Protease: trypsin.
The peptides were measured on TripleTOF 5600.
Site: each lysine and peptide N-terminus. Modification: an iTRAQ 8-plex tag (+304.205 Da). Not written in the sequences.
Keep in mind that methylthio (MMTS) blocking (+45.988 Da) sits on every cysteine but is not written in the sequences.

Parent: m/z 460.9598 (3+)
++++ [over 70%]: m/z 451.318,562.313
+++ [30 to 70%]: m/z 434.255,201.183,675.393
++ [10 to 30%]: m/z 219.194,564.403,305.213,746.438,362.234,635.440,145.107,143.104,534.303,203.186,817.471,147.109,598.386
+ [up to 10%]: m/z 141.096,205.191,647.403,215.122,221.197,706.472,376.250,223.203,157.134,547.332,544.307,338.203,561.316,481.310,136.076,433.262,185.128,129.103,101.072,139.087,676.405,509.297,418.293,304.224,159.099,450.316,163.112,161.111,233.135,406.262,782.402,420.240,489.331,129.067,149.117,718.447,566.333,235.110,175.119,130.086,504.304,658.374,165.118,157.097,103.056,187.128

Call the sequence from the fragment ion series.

Neutral mass 1379.858 Da (precursor m/z 460.9598, 3+).

y series, read from the C-terminus, beginning at water plus a proton (19.018):
y1 451.318: +432.300 = K(+304.21)
y2 564.403: +113.085 = L/I
y3 635.440: +71.037 = A
y4 706.472: +71.032 = A
End of the y ladder to MH+: 674.39 = residues not identified by this step

b series read N-terminus first; origin at a proton (1.007):
b1 434.255: +433.248 = E with the terminal +304.21
b2 562.313: +128.058 = Q
b3 675.393: +113.080 = L/I
b4 746.438: +71.045 = A
b5 817.471: +71.033 = A
From the last b ion up to MH+ less water: 545.38 = possibly K(+304.21) + L/I (order not shown)

The match is the peptide EQLAALK. Its calculated mass is 1379.860 Da. The mass differences alone cannot distinguish L from I.

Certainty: 99%
Explained peaks: immonium Q = 101.07, internal LA-CO = 157.13, internal LA = 185.13, intact tag = 305.21, a1 = 406.26, b1 = 434.26, y1 = 451.32, b2-H2O = 544.31, b2 = 562.31, y2 = 564.40, y3 = 635.44, a3 = 647.40, b3-NH3 = 658.37, b3 = 675.39, y4 = 706.47, b4 = 746.44, b5 = 817.47